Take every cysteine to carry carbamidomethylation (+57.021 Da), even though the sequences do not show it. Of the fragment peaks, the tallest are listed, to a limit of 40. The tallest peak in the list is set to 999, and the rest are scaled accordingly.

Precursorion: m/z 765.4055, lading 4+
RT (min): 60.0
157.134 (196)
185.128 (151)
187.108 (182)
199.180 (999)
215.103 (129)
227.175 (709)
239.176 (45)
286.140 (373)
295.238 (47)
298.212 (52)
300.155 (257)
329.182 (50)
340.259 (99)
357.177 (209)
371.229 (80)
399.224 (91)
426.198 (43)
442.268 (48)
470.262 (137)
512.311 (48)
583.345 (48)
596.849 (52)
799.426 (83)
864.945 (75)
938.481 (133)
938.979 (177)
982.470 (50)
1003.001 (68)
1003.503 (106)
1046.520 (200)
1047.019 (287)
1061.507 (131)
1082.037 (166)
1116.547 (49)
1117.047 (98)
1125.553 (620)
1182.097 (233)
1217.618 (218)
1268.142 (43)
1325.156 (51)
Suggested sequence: LLIADVAISASEFMFEETRNYVKQRK (90%)
Molecular formula: C137H220N36O41S; Calculated monoisotopic mass: 3057.5957 Da; Protein: Long-chain specific acyl-CoA dehydrogenase, mitochondrial (ACADL, P28330); Protein positions: 293-318; Observed mass: 3057.593 Da; Residues the ladder does not order: A4-V6, F15-E17, T18-K26
What each peak is: 157.134 is internal IA-28, 185.128 is internal IA, 187.108 is internal DV-28, 199.180 is a2, 215.103 is internal DV, 227.175 is b2, 286.140 is internal ADV, 298.212 is internal LIA, 300.155 is internal IAD, 340.259 is b3, 357.177 is internal ADVA, 371.229 is internal VAIS, 399.224 is internal IADV, 596.849 is y9^2, 799.426 is y12^2, 864.945 is y13^2, 938.481 is y14^2, 938.979 is y14^2+i, 1003.001 is y15^2, 1003.503 is y15^2+i, 1046.520 is y16^2, 1047.019 is y16^2+i, 1082.037 is y17^2, 1116.547 is y18-18^2, 1117.047 is y18-17^2, 1125.553 is y18^2, 1182.097 is y19^2, 1217.618 is y20^2

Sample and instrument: The specimen is from Homo sapiens. The enzyme used for digestion was trypsin. Fragmentation type: HCD.